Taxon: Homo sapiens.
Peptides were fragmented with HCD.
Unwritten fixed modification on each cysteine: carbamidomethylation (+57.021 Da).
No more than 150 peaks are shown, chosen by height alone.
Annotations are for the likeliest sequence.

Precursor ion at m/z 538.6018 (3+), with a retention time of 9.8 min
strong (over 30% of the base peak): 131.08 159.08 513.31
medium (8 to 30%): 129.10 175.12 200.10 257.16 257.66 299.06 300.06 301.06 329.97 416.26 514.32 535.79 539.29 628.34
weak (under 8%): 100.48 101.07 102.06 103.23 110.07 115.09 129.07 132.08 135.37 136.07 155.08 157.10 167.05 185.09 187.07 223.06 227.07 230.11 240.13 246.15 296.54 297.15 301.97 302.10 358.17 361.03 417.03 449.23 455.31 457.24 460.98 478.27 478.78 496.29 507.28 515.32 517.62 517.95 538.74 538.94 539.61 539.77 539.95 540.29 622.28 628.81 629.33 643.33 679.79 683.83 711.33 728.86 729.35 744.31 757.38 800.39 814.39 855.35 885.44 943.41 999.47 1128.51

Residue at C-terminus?
Arginine, R.

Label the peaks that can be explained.
175.12 (y1 +R), 246.15 (y2 +A), 416.26 (y4 +GL), 513.31 (y5 +P), 257.16 (y5++), 628.34 (y6 +D), 757.38 (y7 +E), 814.39 (y8 +G), 885.44 (y9 +A), 999.47 (y10 +N), 1128.51 (y11 +E), 628.81 (y12++ +K), 159.08 (b2 +SA), 230.11 (b3 +A), 358.17 (b4 +Q), 729.35 (b7 +KEN), 800.39 (b8 +A), 496.29 (y5-NH3), 683.83 (y13-H2O++), 711.33 (b7-H2O), 131.08 (a2), 129.07 (internal-AG), 155.08 (internal-PG), 187.07 (internal-GE), 200.10 (internal-AQ), 302.10 (internal-GED), 457.24 (internal-AQKE), 101.07 (immonium Q), 102.06 (immonium E), 132.08 (a2 isotope), 257.66 (y5++ isotope), 514.32 (y5 isotope), 515.32 (y5 2nd isotope)

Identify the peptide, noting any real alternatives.
SAAQKENAGEDPGLAR (99%)

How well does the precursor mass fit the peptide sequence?
Error +1.9 ppm vs. calculated m/z 538.6008.

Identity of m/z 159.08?
You are looking at b2 at m/z 159.08, which corresponds to the first 2 residues (SA), charge 1+.

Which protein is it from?
Dermcidin (DCD, P81605), residues 38 to 53.